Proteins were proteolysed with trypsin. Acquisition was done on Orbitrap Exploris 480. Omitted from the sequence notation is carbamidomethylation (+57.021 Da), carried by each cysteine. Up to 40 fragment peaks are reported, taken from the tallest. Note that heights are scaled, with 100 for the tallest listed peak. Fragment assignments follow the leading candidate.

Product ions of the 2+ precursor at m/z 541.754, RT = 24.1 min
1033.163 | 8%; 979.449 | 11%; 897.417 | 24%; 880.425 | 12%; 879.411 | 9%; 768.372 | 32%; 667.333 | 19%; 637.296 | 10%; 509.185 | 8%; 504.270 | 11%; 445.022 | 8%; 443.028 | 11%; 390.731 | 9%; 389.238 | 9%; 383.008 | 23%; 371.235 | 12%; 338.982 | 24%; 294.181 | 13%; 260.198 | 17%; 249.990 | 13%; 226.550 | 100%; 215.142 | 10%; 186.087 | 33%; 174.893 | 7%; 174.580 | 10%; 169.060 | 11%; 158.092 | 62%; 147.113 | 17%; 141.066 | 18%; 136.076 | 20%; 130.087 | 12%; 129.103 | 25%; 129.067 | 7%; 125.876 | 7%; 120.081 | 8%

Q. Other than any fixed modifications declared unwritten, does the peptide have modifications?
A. No reportable modification.

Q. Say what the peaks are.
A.
y1 +K	147.113
y2 +L	260.198
y3 +E	389.238
y4 +D	504.270
y5 +Y	667.333
y6 +T	768.372
y7 +E	897.417
b2 +NA	186.087
y1-H2O	129.103
y1-NH3	130.087
y3-H2O	371.235
y7-H2O	879.411
b2-NH3	169.060
a2	158.092
internal ETYD	509.185
imm. Y	136.076

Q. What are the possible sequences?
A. NAETYDELK (secure)